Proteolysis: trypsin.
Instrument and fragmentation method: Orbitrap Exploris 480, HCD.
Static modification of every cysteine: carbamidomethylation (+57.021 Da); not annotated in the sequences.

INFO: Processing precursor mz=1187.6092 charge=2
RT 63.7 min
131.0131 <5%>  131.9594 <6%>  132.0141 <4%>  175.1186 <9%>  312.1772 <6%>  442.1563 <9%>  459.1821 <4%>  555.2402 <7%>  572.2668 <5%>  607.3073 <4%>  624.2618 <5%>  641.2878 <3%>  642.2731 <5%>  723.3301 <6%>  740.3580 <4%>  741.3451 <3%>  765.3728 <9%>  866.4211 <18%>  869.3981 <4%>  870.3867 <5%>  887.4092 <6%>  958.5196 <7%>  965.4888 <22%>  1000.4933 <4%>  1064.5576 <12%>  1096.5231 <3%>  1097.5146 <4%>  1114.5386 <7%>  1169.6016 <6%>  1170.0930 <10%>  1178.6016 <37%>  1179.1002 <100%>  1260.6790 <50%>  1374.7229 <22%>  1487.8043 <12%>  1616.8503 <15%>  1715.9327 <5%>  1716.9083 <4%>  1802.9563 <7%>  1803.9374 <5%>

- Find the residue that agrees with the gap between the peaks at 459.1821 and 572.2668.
  The distance between the peaks is 113.0847, which fits the residue mass of leucine or isoleucine (L/I), 113.0841.

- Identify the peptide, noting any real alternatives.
  1. QSQDLSVELNPVVVTGTGTHHR (confidence 99%)

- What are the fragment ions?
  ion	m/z
p-NH3++	1179.1002
y12	1260.6790
p-H2O++	1178.6016
y9	965.4888
y13	1374.7229
y8	866.4211
y15	1616.8503
y10	1064.5576
y14	1487.8043
y7	765.3728
b4-NH3	442.1563
y1	175.1186
y17	1802.9563
b5-NH3	555.2402
y18++	958.5196
b10	1114.5386
y2	312.1772
b8	887.4092
b6-NH3	642.2731
b8-NH3	870.3867
b5	572.2668
b9	1000.4933
b4	459.1821
b7-H2O	740.3580
b10-NH3	1097.5146
b8-H2O	869.3981
y5	607.3073
b10-H2O	1096.5231
b7-NH3	741.3451
b6-H2O	641.2878

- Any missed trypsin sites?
  It has none.

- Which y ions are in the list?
  y1, y2, y5, y7, y8, y9, y10, y12, y13, y14, y15, y17 and y18.

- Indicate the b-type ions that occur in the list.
  b4, b5, b8, b9 and b10.